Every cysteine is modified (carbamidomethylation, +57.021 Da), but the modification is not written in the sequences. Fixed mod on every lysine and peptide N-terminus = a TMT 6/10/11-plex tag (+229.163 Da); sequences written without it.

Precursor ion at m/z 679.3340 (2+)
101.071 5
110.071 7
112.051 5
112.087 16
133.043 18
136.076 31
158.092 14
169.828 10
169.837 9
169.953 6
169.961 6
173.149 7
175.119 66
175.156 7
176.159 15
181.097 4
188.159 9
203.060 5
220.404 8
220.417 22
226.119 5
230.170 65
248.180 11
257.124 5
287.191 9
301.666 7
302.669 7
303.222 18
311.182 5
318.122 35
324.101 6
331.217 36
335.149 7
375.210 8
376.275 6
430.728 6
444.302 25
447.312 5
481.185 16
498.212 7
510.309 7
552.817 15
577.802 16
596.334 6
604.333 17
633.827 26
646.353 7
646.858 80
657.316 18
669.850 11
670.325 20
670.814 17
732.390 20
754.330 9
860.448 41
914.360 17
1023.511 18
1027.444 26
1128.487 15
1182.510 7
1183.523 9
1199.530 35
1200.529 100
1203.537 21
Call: TICQQYCR (prob. 99%)
Mods: only the fixed ones
Calculated mass: 1356.6481 Da
Error: +3.9 ppm
Bond coverage: 7 of 7
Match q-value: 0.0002
Neutral mass: 1356.653 Da
Order taken from the database: none
Assignments:
| m/z | ion |
|---|---|
| 101.071 | imm. Q |
| 112.087 | imm. R-NH3 |
| 133.043 | imm. C(cam) |
| 136.076 | imm. Y |
| 158.092 | y1-NH3 |
| 175.119 | y1 |
| 230.170 | tag ion |
| 257.124 | internal-QQ |
| 303.222 | a1 |
| 318.122 | y2-NH3 |
| 324.101 | internal-YC |
| 331.217 | b1 |
| 335.149 | y2 |
| 444.302 | b2 |
| 481.185 | y3-NH3 |
| 498.212 | y3 |
| 604.333 | b3 |
| 670.325 | parent-H2O^2+ |
| 670.814 | parent-NH3^2+ |
| 732.390 | b4 |
| 754.330 | y5 |
| 860.448 | b5 |
| 914.360 | y6 |
| 1023.511 | b6 |
| 1027.444 | y7 |

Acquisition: In terms of species, the sample is from Oceanidesulfovibrio marinus. Sample conditions: run type: fraction series; strain: CS1; material: cells. Digestion enzyme: trypsin. MS/MS on Q Exactive Plus, fragmentation by HCD.